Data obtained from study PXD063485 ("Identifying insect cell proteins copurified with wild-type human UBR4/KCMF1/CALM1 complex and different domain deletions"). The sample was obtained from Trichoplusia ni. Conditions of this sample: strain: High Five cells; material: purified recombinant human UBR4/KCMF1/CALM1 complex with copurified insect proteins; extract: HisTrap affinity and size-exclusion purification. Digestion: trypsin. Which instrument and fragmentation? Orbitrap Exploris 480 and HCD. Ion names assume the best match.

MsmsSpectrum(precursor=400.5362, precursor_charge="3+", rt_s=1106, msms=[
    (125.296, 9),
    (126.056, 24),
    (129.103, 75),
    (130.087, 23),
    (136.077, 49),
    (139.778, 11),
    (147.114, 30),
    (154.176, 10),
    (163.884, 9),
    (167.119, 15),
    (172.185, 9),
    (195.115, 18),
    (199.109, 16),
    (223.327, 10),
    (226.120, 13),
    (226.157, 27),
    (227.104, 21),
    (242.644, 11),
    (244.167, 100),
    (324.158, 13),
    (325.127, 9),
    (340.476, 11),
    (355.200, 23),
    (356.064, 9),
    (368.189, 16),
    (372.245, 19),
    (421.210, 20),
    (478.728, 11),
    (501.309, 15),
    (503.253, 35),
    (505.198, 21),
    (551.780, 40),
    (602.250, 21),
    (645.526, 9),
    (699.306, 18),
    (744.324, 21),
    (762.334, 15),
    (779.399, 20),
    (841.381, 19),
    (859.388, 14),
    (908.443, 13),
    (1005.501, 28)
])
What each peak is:
- y1-H2O, 129.103
- y1-NH3, 130.087
- Y immonium, 136.077
- y1, 147.114
- a2, 167.119
- b2, 195.115
- int. PE-CO, 199.109
- y2-H2O, 226.157
- int. PE, 227.104
- y4-NH3++, 242.644
- y2, 244.167
- int. PPE, 324.158
- y3-H2O, 355.200
- y9+++, 368.189
- b4, 421.210
- b8++, 478.728
- y4, 501.309
- y8++, 503.253
- int. PEYD, 505.198
- y9++, 551.780
- int. PPEYD, 602.250
- b6, 699.306
- int. PEYDKE, 762.334
- y6, 779.399
- y7, 908.443
- y8, 1005.501
Suggested sequence: PPPEYDKEPK 0.99
Modified residues: none
Molecular formula: C55H82N12O18
Error: -0.2 ppm
Share of listed intensity explained: 77%
Bonds covered: 7 of 9
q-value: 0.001
Observed mass: 1198.587 Da
Specificity: one end was not made by the enzyme